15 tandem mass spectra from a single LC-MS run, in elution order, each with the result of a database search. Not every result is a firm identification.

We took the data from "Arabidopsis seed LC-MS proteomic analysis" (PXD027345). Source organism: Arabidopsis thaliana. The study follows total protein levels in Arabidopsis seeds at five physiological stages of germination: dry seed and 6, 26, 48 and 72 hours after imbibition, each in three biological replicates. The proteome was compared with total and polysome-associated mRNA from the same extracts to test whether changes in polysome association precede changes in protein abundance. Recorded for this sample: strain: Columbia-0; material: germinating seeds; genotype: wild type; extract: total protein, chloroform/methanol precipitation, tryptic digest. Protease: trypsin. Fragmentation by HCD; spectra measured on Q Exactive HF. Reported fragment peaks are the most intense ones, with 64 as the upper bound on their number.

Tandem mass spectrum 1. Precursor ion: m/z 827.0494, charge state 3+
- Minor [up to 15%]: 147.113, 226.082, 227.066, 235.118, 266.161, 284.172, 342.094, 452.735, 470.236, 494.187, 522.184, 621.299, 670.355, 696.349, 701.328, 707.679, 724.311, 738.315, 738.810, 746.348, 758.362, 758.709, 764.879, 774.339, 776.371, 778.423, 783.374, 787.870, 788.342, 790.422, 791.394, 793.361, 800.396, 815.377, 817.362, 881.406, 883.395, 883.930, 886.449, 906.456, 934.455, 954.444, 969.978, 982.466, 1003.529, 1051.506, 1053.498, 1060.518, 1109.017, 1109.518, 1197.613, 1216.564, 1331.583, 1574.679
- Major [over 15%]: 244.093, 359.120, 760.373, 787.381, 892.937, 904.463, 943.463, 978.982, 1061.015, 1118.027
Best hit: DQDYATGQAHGHGHVPHTVGEHK at M+1 (firm, 99%)
Ions assigned:
* 147.113 = y1
* 284.172 = y2
* 470.236 = y4
* 670.355 = y6
* 904.463 = y8
* 452.735 = y8^2
* 1003.529 = y9
* 1197.613 = y11
* 696.349 = y13^2
* 764.879 = y14^2
* 800.396 = y15^2
* 892.937 = y17^2
* 943.463 = y18^2
* 978.982 = y19^2
* 1060.518 = y20^2
* 1118.027 = y21^2
* 244.093 = b2
* 359.120 = b3
* 522.184 = b4
* 1574.679 = b15
* 266.161 = y2-H2O
* 886.449 = y8-H2O
* 791.394 = y15-H2O^2
* 883.930 = y17-H2O^2
* 934.455 = y18-H2O^2
* 969.978 = y19-H2O^2
* 1051.506 = y20-H2O^2
* 1109.017 = y21-H2O^2
* 1109.518 = y21-NH3^2
* 226.082 = b2-H2O
* 227.066 = b2-NH3
* 342.094 = b3-NH3
* 494.187 = a4
* 235.118 = internal PH
* 621.299 = internal PHTVGE
* 1061.015 = y20^2 13C

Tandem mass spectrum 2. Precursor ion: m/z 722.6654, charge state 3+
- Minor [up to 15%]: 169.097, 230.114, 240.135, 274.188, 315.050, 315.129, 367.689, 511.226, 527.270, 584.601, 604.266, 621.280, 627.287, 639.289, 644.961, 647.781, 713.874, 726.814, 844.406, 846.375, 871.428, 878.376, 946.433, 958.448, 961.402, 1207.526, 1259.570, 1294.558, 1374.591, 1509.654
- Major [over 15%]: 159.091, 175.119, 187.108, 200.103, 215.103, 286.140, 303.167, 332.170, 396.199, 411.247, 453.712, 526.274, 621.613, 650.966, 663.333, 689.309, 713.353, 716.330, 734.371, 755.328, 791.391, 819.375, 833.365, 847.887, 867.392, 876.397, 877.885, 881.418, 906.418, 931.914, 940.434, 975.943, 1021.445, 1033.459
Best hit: VDAQGGKGGTSWDDGAHDHVR at M+1 (firm, 99%)
Ions assigned:
* 175.119 = y1
* 274.188 = y2
* 411.247 = y3
* 526.274 = y4
* 663.333 = y5
* 332.170 = y5^2
* 734.371 = y6
* 367.689 = y6^2
* 791.391 = y7
* 396.199 = y7^2
* 906.418 = y8
* 453.712 = y8^2
* 1021.445 = y9
* 511.226 = y9^2
* 1207.526 = y10
* 604.266 = y10^2
* 1294.558 = y11
* 647.781 = y11^2
* 726.814 = y13^2
* 1509.654 = y14
* 755.328 = y14^2
* 819.375 = y15^2
* 847.887 = y16^2
* 876.397 = y17^2
* 940.434 = y18^2
* 627.287 = y18^3
* 975.943 = y19^2
* 650.966 = y19^3
* 1033.459 = y20^2
* 689.309 = y20^3
* 215.103 = b2
* 286.140 = b3
* 713.353 = b8
* 871.428 = b10
* 1259.570 = b13
* 1374.591 = b14
* 867.392 = y17-H2O^2
* 931.914 = y18-NH3^2
* 621.280 = b13-H2O^2
* 187.108 = a2
* 716.330 = precursor-H2O^3
* 200.103 = internal AQ
* 315.129 = internal DAQ
* 159.091 = Imm-W

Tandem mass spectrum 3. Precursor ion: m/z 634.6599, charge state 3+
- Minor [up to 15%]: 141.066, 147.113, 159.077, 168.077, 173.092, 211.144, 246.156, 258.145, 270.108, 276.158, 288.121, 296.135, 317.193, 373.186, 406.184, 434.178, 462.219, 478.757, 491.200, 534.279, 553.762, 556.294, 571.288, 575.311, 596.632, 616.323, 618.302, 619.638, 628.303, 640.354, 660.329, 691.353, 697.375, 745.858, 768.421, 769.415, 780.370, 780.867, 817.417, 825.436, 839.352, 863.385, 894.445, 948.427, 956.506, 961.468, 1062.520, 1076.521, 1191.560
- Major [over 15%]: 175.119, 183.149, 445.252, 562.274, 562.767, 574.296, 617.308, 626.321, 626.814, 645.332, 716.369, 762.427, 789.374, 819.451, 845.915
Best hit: LPLSGGGSGVKETQQGEEK at M+1 (firm, 99%)
Ions assigned:
* 147.113 = y1
* 276.158 = y2
* 462.219 = y4
* 948.427 = y8
* 1076.521 = y9
* 660.329 = y12^2
* 745.858 = y15^2
* 789.374 = y16^2
* 845.915 = y17^2
* 894.445 = y18^2
* 596.632 = y18^3
* 211.144 = b2
* 258.145 = y2-H2O
* 780.370 = y16-H2O^2
* 780.867 = y16-NH3^2
* 183.149 = a2

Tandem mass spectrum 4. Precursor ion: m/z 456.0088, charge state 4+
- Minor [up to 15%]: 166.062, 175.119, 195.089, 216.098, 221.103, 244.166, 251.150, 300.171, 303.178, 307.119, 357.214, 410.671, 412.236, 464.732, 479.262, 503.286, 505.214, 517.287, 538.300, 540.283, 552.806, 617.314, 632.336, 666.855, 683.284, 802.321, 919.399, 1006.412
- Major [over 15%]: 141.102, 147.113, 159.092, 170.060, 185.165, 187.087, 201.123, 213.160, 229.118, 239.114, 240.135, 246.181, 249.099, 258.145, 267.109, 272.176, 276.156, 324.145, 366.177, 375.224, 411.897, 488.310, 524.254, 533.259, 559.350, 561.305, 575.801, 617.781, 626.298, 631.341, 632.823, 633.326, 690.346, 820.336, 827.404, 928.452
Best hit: VEHLKKPENWALVEK at M+1 (firm, 99%)
Ions assigned:
* 147.113 = y1
* 276.156 = y2
* 375.224 = y3
* 488.310 = y4
* 559.350 = y5
* 229.118 = b2
* 366.177 = b3
* 479.262 = b4
* 240.135 = b4^2
* 538.300 = b9^2
* 631.341 = b10^2
* 666.855 = b11^2
* 258.145 = y2-H2O
* 357.214 = y3-H2O
* 201.123 = a2
* 159.092 = Imm-W

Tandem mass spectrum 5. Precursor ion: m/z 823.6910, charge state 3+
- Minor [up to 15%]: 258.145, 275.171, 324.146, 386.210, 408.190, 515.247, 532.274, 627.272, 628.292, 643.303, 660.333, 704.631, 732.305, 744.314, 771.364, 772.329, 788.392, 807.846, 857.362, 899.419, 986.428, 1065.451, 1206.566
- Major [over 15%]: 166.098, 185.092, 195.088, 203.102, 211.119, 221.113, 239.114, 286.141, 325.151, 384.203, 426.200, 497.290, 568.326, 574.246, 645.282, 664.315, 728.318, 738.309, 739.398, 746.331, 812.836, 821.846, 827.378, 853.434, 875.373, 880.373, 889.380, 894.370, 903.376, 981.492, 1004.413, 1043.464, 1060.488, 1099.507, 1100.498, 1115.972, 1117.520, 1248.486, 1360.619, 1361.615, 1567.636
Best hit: HTFGMATEEEDKEHYPGSTTTT (good, 90%)
Ions assigned:
* 221.113 = y2
* 664.315 = y7
* 827.378 = y8
* 1115.972 = y20^2
* 239.114 = b2
* 574.246 = b5
* 645.282 = b6
* 746.331 = b7
* 875.373 = b8
* 1004.413 = b9
* 1248.486 = b11
* 821.846 = b14^2
* 903.376 = b15^2
* 203.102 = y2-H2O
* 627.272 = b6-H2O
* 728.318 = b7-H2O
* 857.362 = b8-H2O
* 744.314 = b13-H2O^2
* 812.836 = b14-H2O^2
* 894.370 = b15-H2O^2
* 1065.451 = b19-H2O^2
* 211.119 = a2
* 258.145 = internal KE

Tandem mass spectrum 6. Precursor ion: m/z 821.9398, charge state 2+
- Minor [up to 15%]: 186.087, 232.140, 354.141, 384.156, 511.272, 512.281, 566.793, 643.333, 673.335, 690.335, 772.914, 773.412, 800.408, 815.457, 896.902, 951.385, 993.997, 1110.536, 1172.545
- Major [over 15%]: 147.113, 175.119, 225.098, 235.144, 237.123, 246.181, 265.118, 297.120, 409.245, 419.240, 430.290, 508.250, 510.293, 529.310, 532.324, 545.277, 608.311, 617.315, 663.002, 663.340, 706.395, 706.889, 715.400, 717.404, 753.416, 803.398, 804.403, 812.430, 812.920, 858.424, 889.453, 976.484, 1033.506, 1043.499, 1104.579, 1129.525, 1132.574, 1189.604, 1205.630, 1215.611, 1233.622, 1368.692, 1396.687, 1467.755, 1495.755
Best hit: RVYIGQGDSGVTYVK at M+1 (firm, 99%)
Ions assigned:
* 147.113 = y1
* 246.181 = y2
* 409.245 = y3
* 510.293 = y4
* 753.416 = y7
* 1110.536 = y11
* 419.240 = b3
* 532.324 = b4
* 717.404 = b6
* 889.453 = b8
* 976.484 = b9
* 1033.506 = b10
* 1132.574 = b11
* 566.793 = b11^2
* 1233.622 = b12
* 617.315 = b12^2
* 1396.687 = b13
* 1495.755 = b14
* 1467.755 = y14-H2O
* 508.250 = b10-H2O^2
* 1215.611 = b12-H2O
* 608.311 = b12-H2O^2
* 690.335 = b13-NH3^2
* 1104.579 = a11
* 1205.630 = a12
* 1368.692 = a13
* 812.430 = precursor-H2O^2
* 812.920 = precursor-NH3^2
* 186.087 = internal GQ
* 237.123 = internal TY-CO
* 265.118 = internal TY

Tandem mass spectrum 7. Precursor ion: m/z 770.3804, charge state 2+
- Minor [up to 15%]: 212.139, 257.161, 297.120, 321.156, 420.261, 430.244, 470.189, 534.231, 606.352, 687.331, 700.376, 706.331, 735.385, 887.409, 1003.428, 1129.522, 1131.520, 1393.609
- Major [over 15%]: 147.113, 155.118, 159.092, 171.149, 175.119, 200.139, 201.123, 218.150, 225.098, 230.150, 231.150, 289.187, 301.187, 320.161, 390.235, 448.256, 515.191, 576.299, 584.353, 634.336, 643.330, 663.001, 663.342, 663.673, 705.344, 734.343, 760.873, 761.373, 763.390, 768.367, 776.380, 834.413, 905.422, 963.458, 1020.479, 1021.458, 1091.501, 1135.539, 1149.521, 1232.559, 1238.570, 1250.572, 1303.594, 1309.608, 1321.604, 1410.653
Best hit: KTAFWEAEGETAKA at M+1 (firm, 99%)
Ions assigned:
* 218.150 = y2
* 289.187 = y3
* 390.235 = y4
* 576.299 = y6
* 705.344 = y7
* 776.380 = y8
* 905.422 = y9
* 1091.501 = y10
* 1238.570 = y11
* 1309.608 = y12
* 1410.653 = y13
* 230.150 = b2
* 301.187 = b3
* 448.256 = b4
* 634.336 = b5
* 834.413 = b7
* 963.458 = b8
* 1020.479 = b9
* 1149.521 = b10
* 1250.572 = b11
* 1321.604 = b12
* 200.139 = y2-H2O
* 201.123 = y2-NH3
* 687.331 = y7-H2O
* 887.409 = y9-H2O
* 212.139 = b2-H2O
* 430.244 = b4-H2O
* 1131.520 = b10-H2O
* 1232.559 = b11-H2O
* 1303.594 = b12-H2O
* 420.261 = a4
* 760.873 = precursor-H2O^2
* 320.161 = internal TAF
* 534.231 = internal AFWE
* 159.092 = Imm-W
* 761.373 = precursor-H2O^2 13C

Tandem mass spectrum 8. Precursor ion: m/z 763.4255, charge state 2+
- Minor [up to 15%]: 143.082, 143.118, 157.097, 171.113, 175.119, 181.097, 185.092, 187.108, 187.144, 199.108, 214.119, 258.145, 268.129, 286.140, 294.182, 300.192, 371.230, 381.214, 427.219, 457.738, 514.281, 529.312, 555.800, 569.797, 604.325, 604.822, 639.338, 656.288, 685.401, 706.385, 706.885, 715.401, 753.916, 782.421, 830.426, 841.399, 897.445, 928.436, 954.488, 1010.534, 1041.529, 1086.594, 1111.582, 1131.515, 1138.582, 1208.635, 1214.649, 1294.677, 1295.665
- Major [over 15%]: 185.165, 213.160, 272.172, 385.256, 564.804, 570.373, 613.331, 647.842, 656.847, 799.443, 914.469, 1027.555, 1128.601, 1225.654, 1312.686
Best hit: LVSPTIDNDGKLPR at M+1 (firm, 99%)
Ions assigned:
* 175.119 = y1
* 272.172 = y2
* 385.256 = y3
* 570.373 = y5
* 685.401 = y6
* 799.443 = y7
* 914.469 = y8
* 457.738 = y8^2
* 1027.555 = y9
* 514.281 = y9^2
* 1128.601 = y10
* 564.804 = y10^2
* 1225.654 = y11
* 613.331 = y11^2
* 1312.686 = y12
* 656.847 = y12^2
* 706.385 = y13^2
* 213.160 = b2
* 300.192 = b3
* 782.421 = y7-NH3
* 897.445 = y8-NH3
* 1010.534 = y9-NH3
* 1111.582 = y10-NH3
* 555.800 = y10-H2O^2
* 1208.635 = y11-NH3
* 604.325 = y11-H2O^2
* 604.822 = y11-NH3^2
* 1294.677 = y12-H2O
* 1295.665 = y12-NH3
* 647.842 = y12-H2O^2
* 185.165 = a2
* 753.916 = precursor-H2O^2
* 157.097 = internal SP-CO
* 171.113 = internal PT-CO
* 181.097 = internal PT-H2O
* 185.092 = internal SP
* 187.108 = internal VS
* 199.108 = internal PT
* 268.129 = internal SPT-H2O
* 286.140 = internal SPT
* 427.219 = internal PTID
* 656.288 = internal PTIDND
* 706.885 = y13^2 13C

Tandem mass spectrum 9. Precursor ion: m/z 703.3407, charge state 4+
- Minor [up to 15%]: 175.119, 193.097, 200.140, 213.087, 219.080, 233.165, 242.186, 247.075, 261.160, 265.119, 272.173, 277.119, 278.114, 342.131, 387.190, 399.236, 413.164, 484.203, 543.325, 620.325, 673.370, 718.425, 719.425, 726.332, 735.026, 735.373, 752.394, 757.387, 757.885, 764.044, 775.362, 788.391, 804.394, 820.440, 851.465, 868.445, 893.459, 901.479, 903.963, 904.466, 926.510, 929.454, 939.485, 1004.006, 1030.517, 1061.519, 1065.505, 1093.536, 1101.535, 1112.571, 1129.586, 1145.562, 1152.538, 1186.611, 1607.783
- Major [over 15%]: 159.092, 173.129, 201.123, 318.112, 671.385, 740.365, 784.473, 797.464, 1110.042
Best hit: SLADMAPDEAAKYC(cam)EENKLQSALPR at M+3 (firm, 99%)
Ions assigned:
* 175.119 = y1
* 272.173 = y2
* 543.325 = y5
* 671.385 = y6
* 784.473 = y7
* 1607.783 = y13
* 804.394 = y13^2
* 868.445 = y14^2
* 903.963 = y15^2
* 939.485 = y16^2
* 1004.006 = y17^2
* 1061.519 = y18^2
* 1110.042 = y19^2
* 740.365 = y19^3
* 1145.562 = y20^2
* 764.044 = y20^3
* 201.123 = b2
* 387.190 = b4
* 1101.535 = y19-NH3^2
* 173.129 = a2
* 200.140 = internal AK
* 213.087 = internal PD
* 219.080 = internal DM-CO
* 242.186 = internal KL
* 247.075 = internal DM
* 318.112 = internal ADM
* 342.131 = internal PDE
* 413.164 = internal APDE
* 484.203 = internal PDEAA
* 904.466 = y15^2 13C

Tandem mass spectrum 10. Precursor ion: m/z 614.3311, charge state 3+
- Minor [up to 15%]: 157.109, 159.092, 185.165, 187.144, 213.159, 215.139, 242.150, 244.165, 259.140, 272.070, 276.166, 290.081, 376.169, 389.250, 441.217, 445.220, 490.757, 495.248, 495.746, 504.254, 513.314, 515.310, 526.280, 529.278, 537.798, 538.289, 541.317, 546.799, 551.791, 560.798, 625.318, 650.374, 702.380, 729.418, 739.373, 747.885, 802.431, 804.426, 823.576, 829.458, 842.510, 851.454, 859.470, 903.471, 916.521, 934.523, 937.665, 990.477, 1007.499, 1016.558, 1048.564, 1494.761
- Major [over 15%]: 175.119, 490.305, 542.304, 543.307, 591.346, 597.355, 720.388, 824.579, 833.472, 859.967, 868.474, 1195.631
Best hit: unassigned

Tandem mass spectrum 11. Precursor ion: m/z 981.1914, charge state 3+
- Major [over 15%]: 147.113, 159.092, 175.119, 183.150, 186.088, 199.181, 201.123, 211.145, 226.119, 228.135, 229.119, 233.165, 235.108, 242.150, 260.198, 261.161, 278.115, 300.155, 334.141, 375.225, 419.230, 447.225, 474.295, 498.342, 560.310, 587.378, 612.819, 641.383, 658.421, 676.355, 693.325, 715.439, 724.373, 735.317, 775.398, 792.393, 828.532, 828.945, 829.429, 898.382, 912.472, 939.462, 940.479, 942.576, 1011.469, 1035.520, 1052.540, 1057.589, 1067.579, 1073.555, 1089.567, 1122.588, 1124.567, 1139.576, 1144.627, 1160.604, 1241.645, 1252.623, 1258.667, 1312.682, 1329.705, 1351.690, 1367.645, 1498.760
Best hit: LDAFLSQGKEYVFIANSDNLGAIVDLK at M+1 (firm, 99%)
Ions assigned:
* 147.113 = y1
* 260.198 = y2
* 375.225 = y3
* 474.295 = y4
* 587.378 = y5
* 658.421 = y6
* 715.439 = y7
* 828.532 = y8
* 942.576 = y9
* 1057.589 = y10
* 1144.627 = y11
* 1258.667 = y12
* 1329.705 = y13
* 229.119 = b2
* 300.155 = b3
* 447.225 = b4
* 560.310 = b5
* 775.398 = b7
* 1089.567 = b10
* 1252.623 = b11
* 1351.690 = b12
* 676.355 = b12^2
* 1498.760 = b13
* 641.383 = y6-NH3
* 1241.645 = y12-NH3
* 1312.682 = y13-NH3
* 201.123 = a2
* 419.230 = a4
* 186.088 = internal QG
* 228.135 = internal NL
* 233.165 = internal FL-CO
* 242.150 = internal LGA
* 261.161 = internal FL
* 334.141 = internal DAF

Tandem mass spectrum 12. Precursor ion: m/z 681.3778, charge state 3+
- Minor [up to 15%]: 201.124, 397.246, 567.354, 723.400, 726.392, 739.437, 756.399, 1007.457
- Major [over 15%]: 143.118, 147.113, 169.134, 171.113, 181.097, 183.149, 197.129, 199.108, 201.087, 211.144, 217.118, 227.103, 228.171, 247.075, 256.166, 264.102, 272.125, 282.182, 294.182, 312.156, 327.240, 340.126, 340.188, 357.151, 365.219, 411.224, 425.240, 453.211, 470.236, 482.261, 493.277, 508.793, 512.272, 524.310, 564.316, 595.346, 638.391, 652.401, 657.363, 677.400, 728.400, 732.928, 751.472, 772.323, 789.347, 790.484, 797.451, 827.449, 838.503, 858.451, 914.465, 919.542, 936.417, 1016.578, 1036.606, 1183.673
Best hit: VKVPVDISPTFPLAEALMN at M+1 (firm, 99%)
Ions assigned:
* 264.102 = y2
* 228.171 = b2
* 327.240 = b3
* 638.391 = b6
* 751.472 = b7
* 838.503 = b8
* 1036.606 = b10
* 1183.673 = b11
* 732.928 = b14^2
* 797.451 = b15^2
* 247.075 = y2-NH3
* 211.144 = b2-NH3
* 272.125 = internal AEA
* 282.182 = internal PLA
* 312.156 = internal PVD
* 411.224 = internal VPVD
* 425.240 = internal PVDI
* 482.261 = internal PLAEA
* 512.272 = internal PVDIS
* 595.346 = internal PLAEAL

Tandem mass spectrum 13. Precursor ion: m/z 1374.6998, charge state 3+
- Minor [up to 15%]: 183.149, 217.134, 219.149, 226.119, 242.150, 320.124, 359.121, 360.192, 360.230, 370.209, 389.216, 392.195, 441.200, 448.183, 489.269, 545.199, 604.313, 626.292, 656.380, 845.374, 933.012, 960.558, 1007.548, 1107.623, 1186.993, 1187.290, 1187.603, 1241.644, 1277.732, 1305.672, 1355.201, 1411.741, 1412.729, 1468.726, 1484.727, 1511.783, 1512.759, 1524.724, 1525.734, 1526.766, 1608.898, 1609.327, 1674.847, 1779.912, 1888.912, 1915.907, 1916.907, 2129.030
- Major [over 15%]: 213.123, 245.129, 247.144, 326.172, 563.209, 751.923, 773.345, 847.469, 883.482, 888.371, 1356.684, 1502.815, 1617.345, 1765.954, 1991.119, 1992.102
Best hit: GFDGADPIDPNSILVEDC(cam)DILVPAALGGVINRENANEIK at M+1 (good, 90%)
Ions assigned:
* 1765.954 = y17
* 883.482 = y17^2
* 933.012 = y18^2
* 1305.672 = y24^2
* 1355.201 = y25^2
* 1411.741 = y26^2
* 1511.783 = y28^2
* 1617.345 = y30^2
* 1674.847 = y31^2
* 1779.912 = y33^2
* 320.124 = b3
* 448.183 = b5
* 563.209 = b6
* 773.345 = b8
* 888.371 = b9
* 545.199 = b6-H2O
* 242.150 = internal ALG
* 326.172 = internal DPI
* 359.121 = internal DGAD
* 441.200 = internal DPID

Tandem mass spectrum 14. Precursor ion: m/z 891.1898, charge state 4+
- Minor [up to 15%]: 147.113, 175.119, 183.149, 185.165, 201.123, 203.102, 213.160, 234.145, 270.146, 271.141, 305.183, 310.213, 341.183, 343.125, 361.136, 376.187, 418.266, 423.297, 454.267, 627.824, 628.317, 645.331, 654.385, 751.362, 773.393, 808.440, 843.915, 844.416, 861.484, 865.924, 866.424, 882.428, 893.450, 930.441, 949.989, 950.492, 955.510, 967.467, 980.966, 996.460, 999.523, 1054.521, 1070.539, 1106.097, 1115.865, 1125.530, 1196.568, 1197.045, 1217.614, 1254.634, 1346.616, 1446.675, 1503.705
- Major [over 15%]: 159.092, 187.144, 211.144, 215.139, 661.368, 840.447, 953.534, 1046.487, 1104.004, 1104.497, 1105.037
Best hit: TIPDKLSLGELWDMTEGNRDAFDFFGWLASK at M+2 (firm, 99%)
Ions assigned:
* 147.113 = y1
* 234.145 = y2
* 305.183 = y3
* 418.266 = y4
* 661.368 = y6
* 808.440 = y7
* 955.510 = y8
* 1070.539 = y9
* 1217.614 = y10
* 865.924 = y15^2
* 930.441 = y16^2
* 980.966 = y17^2
* 1046.487 = y18^2
* 1104.004 = y19^2
* 1197.045 = y20^2
* 1346.616 = y23^2
* 1446.675 = y25^2
* 1115.865 = y29^3
* 215.139 = b2
* 201.123 = y4-NH3^2
* 454.267 = b9-H2O^2
* 187.144 = a2
* 183.149 = internal IP-CO
* 211.144 = internal IP
* 341.183 = internal PDK
* 654.385 = internal PDKLSL
* 159.092 = Imm-W
* 866.424 = y15^2 13C
* 1104.497 = y19^2 13C

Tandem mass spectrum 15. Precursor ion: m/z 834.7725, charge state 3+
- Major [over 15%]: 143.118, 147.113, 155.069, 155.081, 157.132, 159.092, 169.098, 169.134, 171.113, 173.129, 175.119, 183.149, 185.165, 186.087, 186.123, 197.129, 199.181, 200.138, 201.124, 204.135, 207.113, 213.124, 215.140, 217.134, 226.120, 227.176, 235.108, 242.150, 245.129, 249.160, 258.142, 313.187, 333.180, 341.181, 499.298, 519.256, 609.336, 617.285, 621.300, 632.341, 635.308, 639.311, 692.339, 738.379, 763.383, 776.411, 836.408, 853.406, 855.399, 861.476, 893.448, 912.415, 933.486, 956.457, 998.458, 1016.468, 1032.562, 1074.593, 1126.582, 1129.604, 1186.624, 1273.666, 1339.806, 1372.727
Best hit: SFFSGLVDYIVSGPVVAMIWEGK at M+1 (firm, 99%)
Ions assigned:
* 147.113 = y1
* 204.135 = y2
* 333.180 = y3
* 519.256 = y4
* 632.341 = y5
* 763.383 = y6
* 933.486 = y8
* 1032.562 = y9
* 1129.604 = y10
* 1186.624 = y11
* 1273.666 = y12
* 1372.727 = y13
* 235.108 = b2
* 639.311 = b6
* 738.379 = b7
* 853.406 = b8
* 1016.468 = b9
* 186.123 = y2-H2O
* 621.300 = b6-H2O
* 998.458 = b9-H2O
* 207.113 = a2
* 143.118 = internal GL-CO
* 155.081 = internal GP
* 169.134 = internal PV-CO
* 171.113 = internal GL
* 197.129 = internal PV
* 258.142 = internal SGL
* 341.181 = internal VSGP
* 159.092 = Imm-W